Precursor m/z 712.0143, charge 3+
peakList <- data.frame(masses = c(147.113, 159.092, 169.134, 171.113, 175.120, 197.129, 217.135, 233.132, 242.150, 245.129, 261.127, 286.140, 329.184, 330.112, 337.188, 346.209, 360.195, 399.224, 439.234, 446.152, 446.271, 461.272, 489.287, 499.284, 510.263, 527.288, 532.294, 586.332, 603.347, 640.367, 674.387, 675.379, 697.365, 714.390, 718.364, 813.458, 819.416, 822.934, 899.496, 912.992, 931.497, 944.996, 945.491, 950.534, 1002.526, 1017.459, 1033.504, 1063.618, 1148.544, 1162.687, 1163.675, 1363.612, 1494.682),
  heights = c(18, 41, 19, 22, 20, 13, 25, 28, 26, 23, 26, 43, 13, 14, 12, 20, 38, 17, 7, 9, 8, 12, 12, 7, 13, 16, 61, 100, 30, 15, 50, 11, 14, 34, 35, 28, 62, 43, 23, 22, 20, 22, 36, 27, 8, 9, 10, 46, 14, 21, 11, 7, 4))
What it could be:
  GDILQIMSQDDVTWWQAK (99%)
Modified residues: none; Molecular formula: C95H144N24O30S; Theoretical neutral mass: 2133.0201 Da; Precursor error: +0.5 ppm; Matched intensity: 31%; Bonds covered: 12 of 17; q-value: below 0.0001; Organism: Mus musculus; Neutral mass: 2133.021 Da
Assigned peaks: 819.416 [y(6)]; 532.294 [y(4)]; 286.140 [b(3)]; 159.092 [W immonium]; 718.364 [y(5)]; 346.209 [y(3)]; 147.113 [y(1)]; 399.224 [b(4)]; 527.288 [b(5)]; 640.367 [b(6)]; 1148.544 [y(9)]; 329.184 [y(3)-NH3]; 510.263 [b(5)-NH3]; 1033.504 [y(8)]; 446.152 [int(SQDD)]; 1363.612 [y(11)]; 1494.682 [y(12)]

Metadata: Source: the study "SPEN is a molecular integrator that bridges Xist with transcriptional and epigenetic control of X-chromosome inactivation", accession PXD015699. Species: Mus musculus. Sample details: material: nuclear extract; extract: GFP-trap immunoprecipitate. Peptides were produced with trypsin as the protease. Fragment spectra were generated by HCD and measured on Q Exactive HF-X.